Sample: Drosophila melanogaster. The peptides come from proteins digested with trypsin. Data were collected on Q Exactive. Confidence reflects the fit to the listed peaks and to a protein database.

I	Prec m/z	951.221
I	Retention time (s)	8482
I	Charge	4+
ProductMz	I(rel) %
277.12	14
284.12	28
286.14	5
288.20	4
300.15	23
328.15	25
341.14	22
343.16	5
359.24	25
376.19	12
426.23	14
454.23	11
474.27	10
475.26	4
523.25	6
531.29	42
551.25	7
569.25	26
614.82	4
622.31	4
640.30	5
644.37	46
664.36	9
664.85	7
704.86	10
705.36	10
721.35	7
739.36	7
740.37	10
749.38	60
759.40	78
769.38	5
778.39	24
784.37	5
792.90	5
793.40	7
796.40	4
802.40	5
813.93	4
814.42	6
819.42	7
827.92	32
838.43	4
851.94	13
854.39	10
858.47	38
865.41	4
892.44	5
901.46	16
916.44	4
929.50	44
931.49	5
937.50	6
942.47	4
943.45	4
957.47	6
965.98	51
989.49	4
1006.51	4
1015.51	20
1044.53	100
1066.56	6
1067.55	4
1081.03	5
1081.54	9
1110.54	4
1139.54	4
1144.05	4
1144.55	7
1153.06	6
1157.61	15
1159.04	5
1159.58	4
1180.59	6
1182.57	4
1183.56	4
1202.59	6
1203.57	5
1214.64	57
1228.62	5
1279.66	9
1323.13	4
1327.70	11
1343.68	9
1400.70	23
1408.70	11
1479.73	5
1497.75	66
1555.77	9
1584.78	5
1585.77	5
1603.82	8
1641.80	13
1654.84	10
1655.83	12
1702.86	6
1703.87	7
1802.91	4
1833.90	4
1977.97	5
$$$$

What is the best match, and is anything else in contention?
1. (+42.01)-ADVPKREVENVEFVFEVMGSPGEGIDAVDLGDALR (prob. 99%)

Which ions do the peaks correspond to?
277.12 int EF, 284.12 int PGE, 286.14 int GID, 288.20 y2, 300.15 a3, 328.15 b3, 341.14 int PGEG, 343.16 int VEN, 359.24 y3, 376.19 int VEF, 454.23 int PGEGI, 474.27 y4, 475.26 int VEFV, 523.25 int EFVF, 531.29 y5, 569.25 int PGEGID, 644.37 y6, 704.86 b12++, 705.36 b12++ M+1, 740.37 y15-H2O++, 749.38 y15++, 759.40 y7, 769.38 b13-H2O++, 778.39 b13++, 792.90 y16++, 793.40 y16++ M+1, 819.42 b14-NH3++, 827.92 b14++, 838.43 b7, 858.47 y8, 901.46 b15++, 929.50 y9, 937.50 b8, 957.47 b16-NH3++, 965.98 b16++, 1006.51 b17-H2O++, 1015.51 b17++, 1044.53 y10, 1066.56 b9, 1081.03 b18++, 1144.05 b20-H2O++, 1144.55 b20-NH3++, 1153.06 b20++, 1157.61 y11, 1180.59 b10, 1214.64 y12, 1279.66 b11, 1323.13 b24++, 1343.68 y13, 1400.70 y14, 1408.70 b12, 1497.75 y15, 1555.77 b13, 1584.78 y16, 1585.77 y16 M+1, 1641.80 y17, 1654.84 b14, 1655.83 b14 M+1

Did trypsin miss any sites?
Yes; the enzyme missed 2, after K5 and R6.

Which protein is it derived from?
Myosin light chain alkali (Mlc1, P06742), residues 2 to 36 (shared; other genes: 1).

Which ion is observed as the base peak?
The signal at m/z 1044.53 corresponds to y10, namely the last 10 residues (DAVDLGDALR), charge 1+.

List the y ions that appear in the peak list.
y2, y3, y4, y5, y6, y7, y8, y9, y10, y11, y12, y13, y14, y15, y16 and y17.